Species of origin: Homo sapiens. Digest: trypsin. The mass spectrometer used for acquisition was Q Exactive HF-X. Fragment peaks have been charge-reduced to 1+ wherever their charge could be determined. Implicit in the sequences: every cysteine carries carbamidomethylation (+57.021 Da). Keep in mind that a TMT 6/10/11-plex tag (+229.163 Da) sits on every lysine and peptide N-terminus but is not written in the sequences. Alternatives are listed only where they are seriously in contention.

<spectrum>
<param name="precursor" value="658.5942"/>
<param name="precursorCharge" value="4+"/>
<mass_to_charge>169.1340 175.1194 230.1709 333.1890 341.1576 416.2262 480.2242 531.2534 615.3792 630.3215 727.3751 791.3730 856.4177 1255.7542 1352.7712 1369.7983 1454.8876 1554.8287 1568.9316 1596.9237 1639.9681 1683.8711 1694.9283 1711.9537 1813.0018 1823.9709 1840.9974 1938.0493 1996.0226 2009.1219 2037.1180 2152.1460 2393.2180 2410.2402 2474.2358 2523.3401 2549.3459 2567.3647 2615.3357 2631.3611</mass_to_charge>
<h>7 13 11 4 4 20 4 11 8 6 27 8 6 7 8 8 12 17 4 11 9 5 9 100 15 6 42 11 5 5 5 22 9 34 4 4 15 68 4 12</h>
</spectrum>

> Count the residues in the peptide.
It contains 20 residues.

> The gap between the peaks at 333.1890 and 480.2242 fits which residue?
The gap is 147.0352, which matches methionine (M) with oxidation, residue mass 147.0354.

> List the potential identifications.
TAGRPGKENINDEPVDM[Oxidation]SAR
Est. probability: 99%

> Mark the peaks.
m/z 1711.95: b12
m/z 1841.00: b13
m/z 727.38: y7-CH4SO
m/z 2152.15: b16
m/z 416.23: y4-CH4SO
m/z 1813.00: a13
m/z 175.12: y1
m/z 2631.36: prec
m/z 1596.92: b11
m/z 230.17: intact tag
m/z 531.25: y5-CH4SO
m/z 1938.05: b14
m/z 1694.93: b12-NH3
m/z 1369.80: b9
m/z 615.38: b4
m/z 791.37: y7
m/z 1352.77: b9-NH3
m/z 1255.75: b8
m/z 856.42: y8-CH4SO
m/z 630.32: y6-CH4SO
m/z 1823.97: b13-NH3
m/z 2037.12: b15
m/z 2009.12: a15
m/z 1568.93: a11
m/z 480.22: y4
m/z 333.19: y3

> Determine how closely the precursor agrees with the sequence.
The error is -0.4 ppm, given a calculated m/z of 658.5945.

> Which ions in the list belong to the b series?
b4, b8, b9, b11, b12, b13, b14, b15 and b16.

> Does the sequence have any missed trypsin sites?
Yes: after K7 (1 in all).

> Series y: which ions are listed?
y1, y3, y4 and y7.